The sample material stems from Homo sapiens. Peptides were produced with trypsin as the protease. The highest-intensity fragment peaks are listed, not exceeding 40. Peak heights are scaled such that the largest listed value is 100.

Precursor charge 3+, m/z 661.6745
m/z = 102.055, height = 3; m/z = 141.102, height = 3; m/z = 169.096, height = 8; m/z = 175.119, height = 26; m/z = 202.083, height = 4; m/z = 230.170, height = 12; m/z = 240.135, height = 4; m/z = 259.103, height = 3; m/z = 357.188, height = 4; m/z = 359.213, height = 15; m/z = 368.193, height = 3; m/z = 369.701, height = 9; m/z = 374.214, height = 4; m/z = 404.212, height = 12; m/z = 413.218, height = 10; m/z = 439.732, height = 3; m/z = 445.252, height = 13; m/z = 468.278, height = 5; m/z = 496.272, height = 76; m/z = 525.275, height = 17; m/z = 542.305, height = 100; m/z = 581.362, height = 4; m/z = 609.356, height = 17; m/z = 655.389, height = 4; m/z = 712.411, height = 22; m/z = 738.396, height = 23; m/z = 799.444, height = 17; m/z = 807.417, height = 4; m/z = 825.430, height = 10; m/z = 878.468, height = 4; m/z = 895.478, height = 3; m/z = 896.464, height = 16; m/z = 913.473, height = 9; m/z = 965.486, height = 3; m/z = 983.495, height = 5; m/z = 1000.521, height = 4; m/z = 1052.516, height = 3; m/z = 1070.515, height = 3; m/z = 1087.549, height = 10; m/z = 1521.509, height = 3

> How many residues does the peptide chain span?
17 amino acid residues.

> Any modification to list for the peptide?
Affirmative: a TMT 6/10/11-plex tag on the N-terminus.

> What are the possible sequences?
[+229.1629]-EHLESASSNSGIPAAQR - very strong, 99%

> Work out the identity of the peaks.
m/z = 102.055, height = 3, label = imm. E; m/z = 141.102, height = 3, label = internal PA-CO; m/z = 169.096, height = 8, label = internal PA; m/z = 175.119, height = 26, label = y1; m/z = 202.083, height = 4, label = internal SN; m/z = 230.170, height = 12, label = tag ion; m/z = 240.135, height = 4, label = internal PAA; m/z = 259.103, height = 3, label = internal NSG; m/z = 357.188, height = 4, label = y3-NH3; m/z = 359.213, height = 15, label = b1; m/z = 368.193, height = 3, label = internal PAAQ; m/z = 369.701, height = 9, label = b4++; m/z = 374.214, height = 4, label = y3; m/z = 404.212, height = 12, label = b5-H2O++; m/z = 413.218, height = 10, label = b5++; m/z = 439.732, height = 3, label = b6-H2O++; m/z = 445.252, height = 13, label = y4; m/z = 468.278, height = 5, label = a2; m/z = 496.272, height = 76, label = b2; m/z = 525.275, height = 17, label = y5-NH3; m/z = 542.305, height = 100, label = y5; m/z = 581.362, height = 4, label = a3; m/z = 609.356, height = 17, label = b3; m/z = 655.389, height = 4, label = y6; m/z = 712.411, height = 22, label = y7; m/z = 738.396, height = 23, label = b4; m/z = 799.444, height = 17, label = y8; m/z = 807.417, height = 4, label = b5-H2O; m/z = 825.430, height = 10, label = b5; m/z = 878.468, height = 4, label = none; m/z = 895.478, height = 3, label = y9-H2O; m/z = 896.464, height = 16, label = b6; m/z = 913.473, height = 9, label = none; m/z = 965.486, height = 3, label = b7-H2O; m/z = 983.495, height = 5, label = b7; m/z = 1000.521, height = 4, label = y10; m/z = 1052.516, height = 3, label = b8-H2O; m/z = 1070.515, height = 3, label = none; m/z = 1087.549, height = 10, label = y11; m/z = 1521.509, height = 3, label = none

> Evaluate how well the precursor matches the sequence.
Using the theoretical m/z of 661.6746, one obtains an error of -0.2 ppm.

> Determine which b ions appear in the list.
b1, b2, b3, b4, b5, b6 and b7.

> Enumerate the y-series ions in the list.
y1, y3, y4, y5, y6, y7, y8, y10 and y11.